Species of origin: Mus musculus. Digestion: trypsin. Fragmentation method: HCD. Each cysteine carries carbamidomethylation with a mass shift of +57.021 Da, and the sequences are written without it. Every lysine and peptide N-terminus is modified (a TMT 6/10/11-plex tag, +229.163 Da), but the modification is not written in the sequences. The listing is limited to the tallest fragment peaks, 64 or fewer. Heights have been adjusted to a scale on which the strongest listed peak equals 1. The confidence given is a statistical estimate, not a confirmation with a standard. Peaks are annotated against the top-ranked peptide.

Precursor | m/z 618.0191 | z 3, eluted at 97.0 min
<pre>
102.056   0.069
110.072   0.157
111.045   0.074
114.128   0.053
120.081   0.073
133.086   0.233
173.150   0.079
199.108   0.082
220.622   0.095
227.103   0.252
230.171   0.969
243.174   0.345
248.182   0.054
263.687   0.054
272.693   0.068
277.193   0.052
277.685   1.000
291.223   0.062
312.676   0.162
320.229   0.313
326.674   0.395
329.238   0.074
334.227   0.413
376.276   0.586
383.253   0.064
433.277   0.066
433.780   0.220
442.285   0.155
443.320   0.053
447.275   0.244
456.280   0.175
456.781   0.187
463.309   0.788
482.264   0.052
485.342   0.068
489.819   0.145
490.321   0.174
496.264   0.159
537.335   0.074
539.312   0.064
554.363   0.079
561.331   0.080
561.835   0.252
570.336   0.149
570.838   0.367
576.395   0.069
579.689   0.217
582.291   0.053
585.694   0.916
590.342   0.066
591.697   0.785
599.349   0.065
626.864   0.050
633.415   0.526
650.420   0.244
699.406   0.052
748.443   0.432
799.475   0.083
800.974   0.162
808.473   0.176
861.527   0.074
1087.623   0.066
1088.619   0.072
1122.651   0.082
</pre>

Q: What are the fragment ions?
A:
  376.276 y1
  463.309 y2
  576.395 y3
  633.415 y4
  748.443 y5
  861.527 y6
  1087.623 y8
  329.238 b1
  485.342 b2
  243.174 b2^2
  326.674 b3^2
  496.264 b6^2
  554.363 b3-H3PO4
  277.685 b3-H3PO4^2
  334.227 b4-H3PO4^2
  447.275 b6-H3PO4^2
  561.331 b8-H3PO4^2
  102.056 immonium E
  230.171 intact tag
  1088.619 y8 iso1

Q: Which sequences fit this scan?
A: VRS[+79.9663]LPEIDGLSK 99%

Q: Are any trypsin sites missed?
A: The missed-cleavage count is 1, with no cut after R2.

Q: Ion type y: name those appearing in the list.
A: y1, y2, y3, y4, y5, y6 and y8.